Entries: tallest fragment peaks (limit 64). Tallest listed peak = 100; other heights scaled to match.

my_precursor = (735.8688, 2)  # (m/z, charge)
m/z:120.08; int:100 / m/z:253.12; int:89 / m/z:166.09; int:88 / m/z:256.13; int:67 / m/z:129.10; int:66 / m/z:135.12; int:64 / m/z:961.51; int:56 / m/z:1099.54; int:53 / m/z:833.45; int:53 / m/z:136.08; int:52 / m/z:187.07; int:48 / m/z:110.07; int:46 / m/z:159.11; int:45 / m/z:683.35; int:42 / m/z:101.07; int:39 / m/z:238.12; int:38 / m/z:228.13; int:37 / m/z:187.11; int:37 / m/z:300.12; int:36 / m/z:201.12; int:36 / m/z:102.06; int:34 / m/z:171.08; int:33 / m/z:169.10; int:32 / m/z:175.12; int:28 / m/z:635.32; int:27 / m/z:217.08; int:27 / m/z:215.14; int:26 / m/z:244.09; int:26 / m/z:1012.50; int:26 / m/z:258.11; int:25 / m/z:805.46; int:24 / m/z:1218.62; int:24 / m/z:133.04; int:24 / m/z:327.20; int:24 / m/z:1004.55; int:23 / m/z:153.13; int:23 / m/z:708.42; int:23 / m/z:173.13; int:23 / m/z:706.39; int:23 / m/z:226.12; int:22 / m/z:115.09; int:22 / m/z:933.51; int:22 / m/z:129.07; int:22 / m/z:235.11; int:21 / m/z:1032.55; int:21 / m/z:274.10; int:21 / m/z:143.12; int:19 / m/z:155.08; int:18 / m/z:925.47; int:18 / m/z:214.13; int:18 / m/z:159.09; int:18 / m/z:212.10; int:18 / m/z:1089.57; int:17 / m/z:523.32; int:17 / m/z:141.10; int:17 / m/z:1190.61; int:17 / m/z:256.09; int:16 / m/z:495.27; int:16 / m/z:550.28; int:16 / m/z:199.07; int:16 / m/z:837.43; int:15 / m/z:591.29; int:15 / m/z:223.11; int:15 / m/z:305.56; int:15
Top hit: YRDTVVVQAGESF, probability 0.90
Molecular formula: C65H99N17O22 | Theoretical neutral mass: 1469.7151 Da | Precursor mass error: +5.4 ppm | Explained intensity: 39% | Species: Mus musculus
Annotation:
m/z:120.08; int:100; label:imm F / m/z:253.12; int:89; label:y2 / m/z:166.09; int:88; label:y1 / m/z:256.13; int:67; label:none / m/z:129.10; int:66; label:none / m/z:135.12; int:64; label:none / m/z:961.51; int:56; label:b8 / m/z:1099.54; int:53; label:none / m/z:833.45; int:53; label:b7 / m/z:136.08; int:52; label:imm Y / m/z:187.07; int:48; label:none / m/z:110.07; int:46; label:none / m/z:159.11; int:45; label:none / m/z:683.35; int:42; label:none / m/z:101.07; int:39; label:imm Q / m/z:238.12; int:38; label:none / m/z:228.13; int:37; label:none / m/z:187.11; int:37; label:none / m/z:300.12; int:36; label:none / m/z:201.12; int:36; label:none / m/z:102.06; int:34; label:imm E / m/z:171.08; int:33; label:none / m/z:169.10; int:32; label:none / m/z:175.12; int:28; label:none / m/z:635.32; int:27; label:b5 / m/z:217.08; int:27; label:none / m/z:215.14; int:26; label:none / m/z:244.09; int:26; label:none / m/z:1012.50; int:26; label:none / m/z:258.11; int:25; label:internal AGE / m/z:805.46; int:24; label:a7 / m/z:1218.62; int:24; label:b11 / m/z:133.04; int:24; label:none / m/z:327.20; int:24; label:internal VVQ / m/z:1004.55; int:23; label:a9 / m/z:153.13; int:23; label:none / m/z:708.42; int:23; label:none / m/z:173.13; int:23; label:none / m/z:706.39; int:23; label:none / m/z:226.12; int:22; label:none / m/z:115.09; int:22; label:none / m/z:933.51; int:22; label:a8 / m/z:129.07; int:22; label:none / m/z:235.11; int:21; label:y2-H2O / m/z:1032.55; int:21; label:b9 / m/z:274.10; int:21; label:internal GES / m/z:143.12; int:19; label:none / m/z:155.08; int:18; label:none / m/z:925.47; int:18; label:none / m/z:214.13; int:18; label:none / m/z:159.09; int:18; label:none / m/z:212.10; int:18; label:none / m/z:1089.57; int:17; label:b10 / m/z:523.32; int:17; label:none / m/z:141.10; int:17; label:none / m/z:1190.61; int:17; label:a11 / m/z:256.09; int:16; label:internal GES-H2O / m/z:495.27; int:16; label:none / m/z:550.28; int:16; label:none / m/z:199.07; int:16; label:none / m/z:837.43; int:15; label:none / m/z:591.29; int:15; label:none / m/z:223.11; int:15; label:none / m/z:305.56; int:15; label:none

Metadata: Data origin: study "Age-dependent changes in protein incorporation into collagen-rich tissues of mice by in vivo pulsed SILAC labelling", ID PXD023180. Sample species: Mus musculus. Recorded for this sample: treatment: pulsed SILAC heavy lysine diet. Digestion protease: trypsin. The fragmentation method was HCD.